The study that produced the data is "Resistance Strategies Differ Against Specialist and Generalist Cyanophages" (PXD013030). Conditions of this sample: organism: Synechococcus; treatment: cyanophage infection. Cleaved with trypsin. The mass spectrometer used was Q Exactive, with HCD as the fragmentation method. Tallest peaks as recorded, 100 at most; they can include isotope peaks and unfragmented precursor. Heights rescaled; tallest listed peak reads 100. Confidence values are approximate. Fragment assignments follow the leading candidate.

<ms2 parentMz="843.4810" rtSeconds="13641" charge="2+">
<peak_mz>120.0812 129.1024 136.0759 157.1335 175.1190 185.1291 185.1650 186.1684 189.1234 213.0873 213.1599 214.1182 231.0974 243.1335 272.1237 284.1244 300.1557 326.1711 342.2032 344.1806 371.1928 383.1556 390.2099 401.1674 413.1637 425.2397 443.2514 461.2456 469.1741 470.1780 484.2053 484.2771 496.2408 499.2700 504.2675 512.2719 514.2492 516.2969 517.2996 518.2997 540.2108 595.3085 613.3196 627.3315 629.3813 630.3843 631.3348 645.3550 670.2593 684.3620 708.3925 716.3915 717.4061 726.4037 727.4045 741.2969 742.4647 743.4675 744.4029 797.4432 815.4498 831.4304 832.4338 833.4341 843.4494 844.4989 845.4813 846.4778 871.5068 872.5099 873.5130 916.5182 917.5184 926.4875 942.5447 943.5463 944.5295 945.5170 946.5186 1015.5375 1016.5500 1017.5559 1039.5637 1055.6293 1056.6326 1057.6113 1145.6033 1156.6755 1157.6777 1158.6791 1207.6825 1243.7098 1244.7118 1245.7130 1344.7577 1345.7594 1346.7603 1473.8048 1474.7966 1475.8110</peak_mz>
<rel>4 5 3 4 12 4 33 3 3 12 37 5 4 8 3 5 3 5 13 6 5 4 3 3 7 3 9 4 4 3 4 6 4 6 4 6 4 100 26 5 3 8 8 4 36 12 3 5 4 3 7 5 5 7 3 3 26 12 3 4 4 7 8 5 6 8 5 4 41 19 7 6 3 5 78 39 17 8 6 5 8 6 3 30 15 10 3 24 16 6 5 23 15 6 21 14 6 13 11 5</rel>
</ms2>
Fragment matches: int(LA-CO) (157.1335) | y1 (175.1190) | int(LA) (185.1291) | a2 (185.1650) | a2 iso1 (186.1684) | int(ET-H2O) (213.0873) | b2 (213.1599) | int(ET) (231.0974) | int(LE) (243.1335) | int(LET-H2O) (326.1711) | b3 (342.2032) | int(LET) (344.1806) | b4-H2O (425.2397) | b4 (443.2514) | y4-NH3 (499.2700) | b5-H2O (512.2719) | y4 (516.2969) | y4 iso1 (517.2996) | y4 iso2 (518.2997) | b6-H2O (613.3196) | y5 (629.3813) | y5 iso1 (630.3843) | b6 (631.3348) | b7-H2O (726.4037) | b7-H2O iso1 (727.4045) | y6 (742.4647) | y6 iso1 (743.4675) | b8-H2O (797.4432) | b8 (815.4498) | y7 (871.5068) | y7 iso1 (872.5099) | y7 iso2 (873.5130) | b9-H2O (926.4875) | y8 (942.5447) | y8 iso1 (943.5463) | b10-H2O (1039.5637) | y9 (1055.6293) | y9 iso1 (1056.6326) | y10 (1156.6755) | y10 iso1 (1157.6777) | y10 iso2 (1158.6791) | y11 (1243.7098) | y11 iso1 (1244.7118) | y11 iso2 (1245.7130) | y12 (1344.7577) | y12 iso1 (1345.7594) | y12 iso2 (1346.7603) | y13 (1473.8048) | y13 iso1 (1474.7966) | y13 iso2 (1475.8110)
Best hit: VLETSTLAELLPMIR (99%)
Chemical formula: C75H132N18O23S
Monoisotopic mass: 1684.9433 Da
Matched intensity: 76%
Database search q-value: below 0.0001
Neutral mass: 1684.947 Da